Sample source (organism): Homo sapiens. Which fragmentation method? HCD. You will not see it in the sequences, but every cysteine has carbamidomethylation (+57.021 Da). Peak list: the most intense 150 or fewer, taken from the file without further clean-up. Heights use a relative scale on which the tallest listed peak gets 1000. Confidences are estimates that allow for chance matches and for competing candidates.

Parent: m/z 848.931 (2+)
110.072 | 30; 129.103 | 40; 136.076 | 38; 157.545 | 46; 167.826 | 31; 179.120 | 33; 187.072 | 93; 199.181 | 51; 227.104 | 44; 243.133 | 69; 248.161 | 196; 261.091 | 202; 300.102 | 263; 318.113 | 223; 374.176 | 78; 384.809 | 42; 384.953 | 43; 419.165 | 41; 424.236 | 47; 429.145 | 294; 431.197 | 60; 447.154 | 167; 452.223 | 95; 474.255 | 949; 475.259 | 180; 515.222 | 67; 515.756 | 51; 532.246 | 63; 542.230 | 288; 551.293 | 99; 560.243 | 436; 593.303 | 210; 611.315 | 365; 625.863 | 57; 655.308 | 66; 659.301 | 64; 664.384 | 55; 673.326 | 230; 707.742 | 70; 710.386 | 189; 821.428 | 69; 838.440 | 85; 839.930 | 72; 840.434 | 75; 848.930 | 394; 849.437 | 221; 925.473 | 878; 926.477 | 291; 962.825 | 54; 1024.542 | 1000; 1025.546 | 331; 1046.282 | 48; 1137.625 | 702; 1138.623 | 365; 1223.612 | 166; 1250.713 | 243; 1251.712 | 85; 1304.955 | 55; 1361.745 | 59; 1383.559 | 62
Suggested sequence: EGMELIVSQVHPETK - 99%
PTMs: none; Chemical formula: C73H121N19O25S; Theoretical neutral mass: 1695.8502 Da; Matched intensity: 90%; Cleavages seen: 11 of 14; Organism: Homo sapiens; Neutral mass: 1695.847 Da; Order taken from the database: E1-G2, P12-E13, T14-K15
Assigned peaks:
ion	m/z
y2	248.161
y4	474.255
y5	611.315
y6	710.386
y7	838.440
y8	925.473
y9	1024.542
y10	1137.625
y11	1250.713
y11++	625.863
b2	187.072
b3	318.113
b4	447.154
b5	560.243
b6	673.326
b11	1223.612
y1-H2O	129.103
y5-H2O	593.303
y12-H2O	1361.745
b3-H2O	300.102
b4-H2O	429.145
b5-H2O	542.230
b6-H2O	655.308
a5	532.246
precursor-H2O++	839.930
precursor++	848.930
PE internal	227.104
EL internal	243.133
ME internal	261.091
MEL internal	374.176
GMEL internal	431.197
SQVH internal	452.223
imm. H	110.072
y4 iso1	475.259
precursor-H2O++ iso1	840.434
precursor++ iso1	849.437
y8 iso1	926.477
y9 iso1	1025.546
y10 iso1	1138.623
y11 iso1	1251.712